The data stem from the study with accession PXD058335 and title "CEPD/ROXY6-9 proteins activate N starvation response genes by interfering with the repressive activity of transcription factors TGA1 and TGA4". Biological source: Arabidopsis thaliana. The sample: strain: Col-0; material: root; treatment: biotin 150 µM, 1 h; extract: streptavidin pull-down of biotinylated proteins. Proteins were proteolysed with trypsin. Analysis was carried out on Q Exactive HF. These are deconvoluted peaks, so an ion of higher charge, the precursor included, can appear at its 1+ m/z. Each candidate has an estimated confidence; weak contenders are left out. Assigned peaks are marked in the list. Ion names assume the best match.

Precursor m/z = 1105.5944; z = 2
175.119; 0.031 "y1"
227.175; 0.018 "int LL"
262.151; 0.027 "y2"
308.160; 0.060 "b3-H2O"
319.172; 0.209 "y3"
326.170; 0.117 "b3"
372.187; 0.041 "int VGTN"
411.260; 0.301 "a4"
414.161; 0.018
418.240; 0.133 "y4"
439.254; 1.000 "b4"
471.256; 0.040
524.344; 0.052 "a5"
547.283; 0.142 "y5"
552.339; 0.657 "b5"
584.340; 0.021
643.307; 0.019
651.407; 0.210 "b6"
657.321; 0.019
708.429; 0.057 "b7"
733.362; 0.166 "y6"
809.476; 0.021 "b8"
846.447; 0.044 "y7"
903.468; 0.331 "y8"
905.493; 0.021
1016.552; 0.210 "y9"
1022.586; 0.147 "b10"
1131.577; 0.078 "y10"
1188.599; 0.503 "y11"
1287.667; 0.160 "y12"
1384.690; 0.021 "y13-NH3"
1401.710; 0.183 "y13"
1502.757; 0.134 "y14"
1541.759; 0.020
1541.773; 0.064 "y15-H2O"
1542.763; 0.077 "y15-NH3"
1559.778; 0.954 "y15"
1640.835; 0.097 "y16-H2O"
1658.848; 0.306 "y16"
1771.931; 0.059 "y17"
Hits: {"(pyro)-QTLLLVGTNVGDIGLWEVGSR": 0.99}
PTMs: cyclisation to pyroglutamate on the N-terminus
Chemical formula: C99H160N26O31
Explained intensity: 98%
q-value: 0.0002
Precursor neutral mass: 2209.174 Da